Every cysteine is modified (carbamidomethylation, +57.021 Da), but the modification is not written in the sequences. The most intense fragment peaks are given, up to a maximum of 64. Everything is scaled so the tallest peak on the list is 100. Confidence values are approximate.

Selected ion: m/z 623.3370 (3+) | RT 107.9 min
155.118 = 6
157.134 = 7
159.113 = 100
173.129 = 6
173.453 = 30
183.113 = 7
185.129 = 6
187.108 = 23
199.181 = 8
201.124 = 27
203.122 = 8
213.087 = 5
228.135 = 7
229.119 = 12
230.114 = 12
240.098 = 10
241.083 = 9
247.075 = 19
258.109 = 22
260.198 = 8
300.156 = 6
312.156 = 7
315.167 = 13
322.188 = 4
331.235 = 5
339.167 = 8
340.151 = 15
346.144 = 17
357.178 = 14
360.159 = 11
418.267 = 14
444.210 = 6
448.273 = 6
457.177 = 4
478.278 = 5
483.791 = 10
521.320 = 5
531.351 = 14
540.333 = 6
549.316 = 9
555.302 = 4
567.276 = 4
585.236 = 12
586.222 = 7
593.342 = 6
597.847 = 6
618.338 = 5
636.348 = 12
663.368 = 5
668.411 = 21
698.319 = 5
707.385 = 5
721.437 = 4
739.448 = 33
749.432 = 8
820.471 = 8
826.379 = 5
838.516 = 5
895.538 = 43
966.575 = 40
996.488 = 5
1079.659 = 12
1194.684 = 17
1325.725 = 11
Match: SVQEVMDLAGVAHLSALK (near certain)
Modified residues: none
Chemical formula: C81H138N22O26S
Calculated monoisotopic mass: 1866.9873 Da
Cleavages seen: 15 of 17
Precursor neutral mass: 1866.989 Da
Ions assigned: int(LA-CO) at 157.134, a2 at 159.113, int(LA) at 185.129, b2 at 187.108, y4-NH3(2+) at 201.124, int(VQ) at 228.135, int(EV) at 229.119, int(QE-CO) at 230.114, int(QE-H2O) at 240.098, int(MD) at 247.075, int(QE) at 258.109, y2 at 260.198, int(DLA) at 300.156, b3 at 315.167, int(AHL) at 322.188, y3 at 331.235, int(VQE-H2O) at 339.167, int(VMD) at 346.144, int(VQE) at 357.178, int(EVM) at 360.159, y4 at 418.267, b4 at 444.210, y9(2+) at 448.273, y10(2+) at 483.791, y5 at 531.351, y11(2+) at 540.333, y12(2+) at 597.847, y13(2+) at 663.368, y6 at 668.411, y7-H2O at 721.437, y7 at 739.448, y8 at 838.516, y9 at 895.538, y10 at 966.575, y11 at 1079.659, y12 at 1194.684, y13 at 1325.725

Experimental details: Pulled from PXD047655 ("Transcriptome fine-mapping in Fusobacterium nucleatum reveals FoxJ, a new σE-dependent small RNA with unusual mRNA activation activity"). The sample analysed here came from Fusobacterium nucleatum subsp. nucleatum ATCC 23726. Proteolysis was carried out with trypsin. Fragment spectra were generated by HCD and measured on Orbitrap Fusion.